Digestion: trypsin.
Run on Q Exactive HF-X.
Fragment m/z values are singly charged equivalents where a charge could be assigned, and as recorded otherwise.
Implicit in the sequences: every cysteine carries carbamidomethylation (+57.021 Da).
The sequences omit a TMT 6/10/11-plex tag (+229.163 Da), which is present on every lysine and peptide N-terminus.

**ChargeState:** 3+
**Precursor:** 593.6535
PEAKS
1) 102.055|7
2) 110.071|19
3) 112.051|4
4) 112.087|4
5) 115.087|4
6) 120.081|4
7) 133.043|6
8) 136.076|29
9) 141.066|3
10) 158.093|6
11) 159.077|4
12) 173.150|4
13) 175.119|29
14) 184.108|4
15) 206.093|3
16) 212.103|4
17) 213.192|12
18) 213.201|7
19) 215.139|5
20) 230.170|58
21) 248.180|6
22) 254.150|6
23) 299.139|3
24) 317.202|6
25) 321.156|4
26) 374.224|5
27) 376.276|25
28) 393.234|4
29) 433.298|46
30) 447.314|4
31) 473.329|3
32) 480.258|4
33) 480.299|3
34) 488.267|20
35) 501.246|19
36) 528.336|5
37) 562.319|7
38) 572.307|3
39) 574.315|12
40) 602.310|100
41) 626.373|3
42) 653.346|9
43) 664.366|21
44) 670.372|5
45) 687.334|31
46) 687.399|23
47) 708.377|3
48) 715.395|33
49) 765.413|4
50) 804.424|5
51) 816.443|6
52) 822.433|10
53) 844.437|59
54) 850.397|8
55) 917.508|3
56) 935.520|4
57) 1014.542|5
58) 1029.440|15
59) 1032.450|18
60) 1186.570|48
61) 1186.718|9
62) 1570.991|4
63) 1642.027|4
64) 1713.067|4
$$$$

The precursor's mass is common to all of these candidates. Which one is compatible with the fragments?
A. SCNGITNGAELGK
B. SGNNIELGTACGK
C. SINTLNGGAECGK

B, peptide SGNNIELGTACGK.

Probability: 99%
Annotated peaks:
  602.310 b4+
  844.437 b6+
  230.170 whole tag
  433.298 y2+
  715.395 b5+
  376.276 y1+
  687.399 a5+
  664.366 y4+
  488.267 b3+
  574.315 a4+
  822.433 y6+
  102.055 immonium E
  816.443 a6+
  133.043 immonium C(cam)
  317.202 b1+
  804.424 y6-H2O+
  374.224 b2+
  1014.542 b8+
  765.413 y5+
  935.520 y7+
  159.077 internal-GT
  141.066 internal-GT-H2O
  917.508 y7-H2O+